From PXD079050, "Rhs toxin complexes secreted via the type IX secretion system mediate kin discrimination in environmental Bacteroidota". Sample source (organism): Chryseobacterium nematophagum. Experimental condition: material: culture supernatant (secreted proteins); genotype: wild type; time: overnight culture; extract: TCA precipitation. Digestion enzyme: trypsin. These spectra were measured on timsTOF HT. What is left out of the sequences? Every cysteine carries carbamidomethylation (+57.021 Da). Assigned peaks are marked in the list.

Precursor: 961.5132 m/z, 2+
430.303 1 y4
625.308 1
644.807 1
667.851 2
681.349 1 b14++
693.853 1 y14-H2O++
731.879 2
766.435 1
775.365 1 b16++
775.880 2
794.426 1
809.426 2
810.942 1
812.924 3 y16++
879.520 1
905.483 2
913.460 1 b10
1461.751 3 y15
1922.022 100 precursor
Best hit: IAIYGGSHGGYATLMGLIK, probability 0.90
PTMs: none
Elemental formula: C88H140N22O24S
Calculated monoisotopic mass: 1921.0132 Da
Error: -0.7 ppm
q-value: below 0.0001
Precursor neutral mass: 1921.012 Da
Order not fixed by the main ion series: I1-I3, G5-G10, Y11-L14, L17-K19